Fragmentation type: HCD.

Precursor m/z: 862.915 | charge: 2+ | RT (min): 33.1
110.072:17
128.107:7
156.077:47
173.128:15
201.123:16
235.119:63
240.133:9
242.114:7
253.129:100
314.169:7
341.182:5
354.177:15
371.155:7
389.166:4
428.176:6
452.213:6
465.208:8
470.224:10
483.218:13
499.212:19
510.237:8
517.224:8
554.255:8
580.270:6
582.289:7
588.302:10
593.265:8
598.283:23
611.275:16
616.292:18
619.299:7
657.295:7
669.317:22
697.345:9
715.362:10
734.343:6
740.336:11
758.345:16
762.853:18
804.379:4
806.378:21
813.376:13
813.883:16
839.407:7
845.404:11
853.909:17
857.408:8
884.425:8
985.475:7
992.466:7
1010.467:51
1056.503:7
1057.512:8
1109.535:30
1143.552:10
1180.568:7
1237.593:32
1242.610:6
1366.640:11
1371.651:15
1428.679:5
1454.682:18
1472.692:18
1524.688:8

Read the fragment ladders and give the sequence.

Since the precursor at m/z 862.915 has charge 2+, its neutral mass is 1723.815 Da.

Reading from the C-terminal end, the y series starts at water plus a proton (19.018):
y1 156.077: +137.059 = H
y2 253.129: +97.052 = P
y3 354.177: +101.048 = T
y4 483.218: +129.041 = E
y5 582.289: +99.071 = V
y6 669.317: +87.028 = S
y7 806.378: +137.061 = H
y9 1010.467: +204.089 = a gap that could be F + G
y10 1109.535: +99.068 = V
y11 1180.568: +71.033 = A
y12 1237.593: +57.025 = G
y13 1366.640: +129.047 = E
Delta mass, final y ion to intact peptide (MH+): 358.18 = a stretch of undetermined residues

b ladder, read from the N-terminal end, beginning with a proton (1.007):
b2 201.123: +200.116 = a gap that could be L/I + S, or T + V
b ion 616.292: +415.169 = a stretch of undetermined residues
b ion 715.362: +99.070 = V
b ion 1056.503: +341.141 = a stretch of undetermined residues
b ion 1143.552: +87.049 = S
b ion 1242.610: +99.058 = V
b ion 1371.651: +129.041 = E
b ion 1472.692: +101.041 = T
MH+ minus water minus the last b ion: 234.12 = a gap that could be A + Y, or F + S, or H + P

Given the precursor mass, the b ion at 201.123 and the y ion at 1366.640 break bonds that are 158.07 apart: a gap that could be A + S, or G + T

Partial sequence: {200.116}{158.07}EGAV{204.089}HSVETPH.

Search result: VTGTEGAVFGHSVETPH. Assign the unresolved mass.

- VT: calculated 200.116, observed 200.116
- GT: calculated 158.069, observed 158.07
- FG: calculated 204.090, observed 204.089
The peptide's calculated mass is 1723.817 Da.

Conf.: 99%
Peak labels:
| m/z | ion |
|---|---|
| 110.072 | immonium H |
| 156.077 | y1 |
| 173.128 | a2 |
| 201.123 | b2 |
| 235.119 | y2-H2O |
| 240.133 | b3-H2O |
| 253.129 | y2 |
| 341.182 | b4-H2O |
| 354.177 | y3 |
| 389.166 | int. TGTE |
| 465.208 | y4-H2O |
| 470.224 | b5-H2O |
| 483.218 | y4 |
| 582.289 | y5 |
| 598.283 | b7-H2O |
| 616.292 | b7 |
| 619.299 | y12++ |
| 669.317 | y6 |
| 697.345 | b8-H2O |
| 715.362 | b8 |
| 734.343 | y14++ |
| 762.853 | y15++ |
| 804.379 | y16-H2O++ |
| 806.378 | y7 |
| 813.376 | y16++ |
| 813.883 | y16++ M+1 |
| 853.909 | p-H2O++ |
| 992.466 | y9-H2O |
| 1010.467 | y9 |
| 1056.503 | b11 |
| 1057.512 | b11 M+1 |
| 1109.535 | y10 |
| 1143.552 | b12 |
| 1180.568 | y11 |
| 1237.593 | y12 |
| 1242.610 | b13 |
| 1366.640 | y13 |
| 1371.651 | b14 |
| 1454.682 | b15-H2O |
| 1472.692 | b15 |
| 1524.688 | y15 |